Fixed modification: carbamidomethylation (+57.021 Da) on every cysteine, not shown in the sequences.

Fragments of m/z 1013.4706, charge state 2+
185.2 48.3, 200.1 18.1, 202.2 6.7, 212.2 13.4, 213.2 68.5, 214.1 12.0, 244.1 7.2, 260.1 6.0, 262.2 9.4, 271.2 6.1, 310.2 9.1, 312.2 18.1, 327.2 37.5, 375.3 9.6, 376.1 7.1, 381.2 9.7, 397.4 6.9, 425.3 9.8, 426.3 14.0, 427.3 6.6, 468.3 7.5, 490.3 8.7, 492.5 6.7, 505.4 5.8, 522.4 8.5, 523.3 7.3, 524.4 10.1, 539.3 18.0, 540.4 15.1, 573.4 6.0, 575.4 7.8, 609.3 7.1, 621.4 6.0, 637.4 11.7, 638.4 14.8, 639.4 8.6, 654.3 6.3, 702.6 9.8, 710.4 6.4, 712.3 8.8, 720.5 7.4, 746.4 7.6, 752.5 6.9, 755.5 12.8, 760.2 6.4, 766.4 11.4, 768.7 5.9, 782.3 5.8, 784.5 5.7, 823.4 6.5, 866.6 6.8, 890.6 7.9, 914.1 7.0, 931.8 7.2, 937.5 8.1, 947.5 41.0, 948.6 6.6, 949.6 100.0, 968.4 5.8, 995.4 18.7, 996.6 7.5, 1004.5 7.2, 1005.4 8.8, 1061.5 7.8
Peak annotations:
213.2 → b2 +IV
327.2 → b3 +N
539.3 → b5 +PD
638.4 → b6 +V
260.1 → y3-H2O
375.3 → y4-NH3
310.2 → b3-NH3
621.4 → b6-NH3
185.2 → a2
522.4 → b5-NH3 or y10-H2O 2+
947.5 → y9 or b9-H2O
1004.5 → precursor-H2O 2+
Proposed peptides:
1. IVNPDVIDVNHDESSNSAT, fairly high
PTMs: none
Explained intensity: 33%
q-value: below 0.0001
Measured neutral mass: 2024.927 Da

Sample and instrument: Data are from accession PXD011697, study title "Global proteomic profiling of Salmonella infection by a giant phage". The sample was taken from Salmonella phage SPN3US. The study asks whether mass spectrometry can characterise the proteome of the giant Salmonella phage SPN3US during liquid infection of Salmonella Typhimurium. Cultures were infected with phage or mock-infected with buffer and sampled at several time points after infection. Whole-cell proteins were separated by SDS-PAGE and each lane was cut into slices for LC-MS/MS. Conditions of this sample: material: cells; medium: M9CA medium with glucose. Peptides were generated by digestion with trypsin. The experiment used Orbitrap Fusion Lumos as its mass spectrometer. Fragment m/z values are accurate only to about 0.5.